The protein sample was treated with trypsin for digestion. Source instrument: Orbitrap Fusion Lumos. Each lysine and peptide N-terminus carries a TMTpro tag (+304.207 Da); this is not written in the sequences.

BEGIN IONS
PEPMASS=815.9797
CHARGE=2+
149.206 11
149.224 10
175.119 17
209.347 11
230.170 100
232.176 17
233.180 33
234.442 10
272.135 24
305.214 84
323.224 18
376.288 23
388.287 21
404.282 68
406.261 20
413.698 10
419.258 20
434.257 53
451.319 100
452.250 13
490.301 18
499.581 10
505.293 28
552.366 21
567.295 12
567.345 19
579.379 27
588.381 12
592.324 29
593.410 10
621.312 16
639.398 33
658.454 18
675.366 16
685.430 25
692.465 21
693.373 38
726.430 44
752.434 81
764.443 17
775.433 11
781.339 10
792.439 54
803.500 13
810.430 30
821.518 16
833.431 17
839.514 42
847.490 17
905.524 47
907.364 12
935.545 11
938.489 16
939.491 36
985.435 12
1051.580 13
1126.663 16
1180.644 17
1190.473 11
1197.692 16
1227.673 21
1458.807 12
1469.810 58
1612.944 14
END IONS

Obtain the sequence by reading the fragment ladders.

The neutral mass calculated from the precursor m/z 815.9797 and charge 2+ is 1629.945 Da.

y series, C-terminal residue first, counted from water plus a proton (19.018):
y1 451.319: +432.301 = K(+304.21)
y2 552.366: +101.047 = T
y3 639.398: +87.032 = S
y4 726.430: +87.032 = S
y5 839.514: +113.084 = L/I
y(n) 1126.663: +287.149 = a mass that would fit M + R
y(n) 1197.692: +71.029 = A
From the end of the y ladder to the whole peptide (MH+): 433.26 = E with the terminal +304.21

b ladder (N-terminus first), start = proton (1.007):
b1 434.257: +433.250 = E with the terminal +304.21
b2 505.293: +71.036 = A
b3 592.324: +87.031 = S
b4 693.373: +101.049 = T
b5 792.439: +99.066 = V
b6 905.524: +113.085 = L/I
b(n) 1180.644: +275.120 = a mass that would fit F + Q
Last b -> MH+ - H2O (whole peptide): 432.30 = K(+304.21)

The match is the peptide EASTVLSSTK. Its calculated mass is 1629.943 Da. Caveat: nothing in these steps tells L from I.

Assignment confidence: confident
Peak assignments: 305.214 is whole tag, 406.261 is a1, 434.257 is b1, 451.319 is y1, 505.293 is b2, 552.366 is y2, 592.324 is b3, 639.398 is y3, 675.366 is b4-H2O, 693.373 is b4, 726.430 is y4, 764.443 is a5, 792.439 is b5, 839.514 is y5, 905.524 is b6, 1126.663 is y8, 1180.644 is b9, 1197.692 is y9